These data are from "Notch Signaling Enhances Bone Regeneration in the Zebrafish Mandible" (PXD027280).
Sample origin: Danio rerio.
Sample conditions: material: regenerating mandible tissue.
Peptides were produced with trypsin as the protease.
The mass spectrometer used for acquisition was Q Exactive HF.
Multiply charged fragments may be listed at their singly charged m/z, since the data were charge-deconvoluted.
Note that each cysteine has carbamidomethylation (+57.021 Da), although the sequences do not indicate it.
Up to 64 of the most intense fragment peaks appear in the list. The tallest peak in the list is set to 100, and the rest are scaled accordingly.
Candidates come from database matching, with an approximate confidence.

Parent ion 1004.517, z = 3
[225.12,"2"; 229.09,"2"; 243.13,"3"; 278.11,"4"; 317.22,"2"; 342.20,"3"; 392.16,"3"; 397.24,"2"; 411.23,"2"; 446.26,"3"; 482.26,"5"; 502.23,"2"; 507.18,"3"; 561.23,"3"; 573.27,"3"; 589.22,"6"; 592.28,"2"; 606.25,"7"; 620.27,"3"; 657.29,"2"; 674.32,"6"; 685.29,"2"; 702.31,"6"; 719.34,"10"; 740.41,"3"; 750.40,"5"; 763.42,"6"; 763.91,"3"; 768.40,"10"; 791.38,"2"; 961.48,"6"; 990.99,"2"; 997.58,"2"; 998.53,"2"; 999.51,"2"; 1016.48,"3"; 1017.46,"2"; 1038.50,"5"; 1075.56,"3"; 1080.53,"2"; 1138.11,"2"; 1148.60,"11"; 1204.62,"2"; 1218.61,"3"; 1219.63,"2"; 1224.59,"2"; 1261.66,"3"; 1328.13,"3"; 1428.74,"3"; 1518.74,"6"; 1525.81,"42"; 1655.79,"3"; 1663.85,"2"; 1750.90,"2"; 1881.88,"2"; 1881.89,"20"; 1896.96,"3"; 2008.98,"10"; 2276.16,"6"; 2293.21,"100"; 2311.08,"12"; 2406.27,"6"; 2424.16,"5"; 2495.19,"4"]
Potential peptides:
- VDYNNIPTVVFSHPPIGTVGLTEDEAVK (confidence 90%)
Formula: C136H211N33O44; Calculated mass: 3010.5288 Da; Bonds covered: 11 of 27; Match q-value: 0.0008; Protein: Glutathione reductase, mitochondrial isoform X1 (gsr, A0A8M2BHF6); Position in protein: 384-411; Stretches of unproven order: V1-N5, P7-V9, F11-H13, P15-I16, G17-V19, G20-L21, T22-D24, A26-K28
Assigned peaks: int(NN) (229.09) | int(YN) (278.11) | y3 (317.22) | int(YNN) (392.16) | int(PTVV) (397.24) | y4 (446.26) | int(DYNN) (507.18) | b5-NH3 (589.22) | b5 (606.25) | b6-NH3 (702.31) | b6 (719.34) | y15++ (763.42) | y7 (791.38) | y9 (961.48) | y19++ (998.53) | y22-H2O++ (1138.11) | y12 (1218.61) | y14 (1428.74) | y15 (1525.81) | y18 (1896.96) | y22-NH3 (2276.16) | y22 (2293.21) | y23 (2406.27)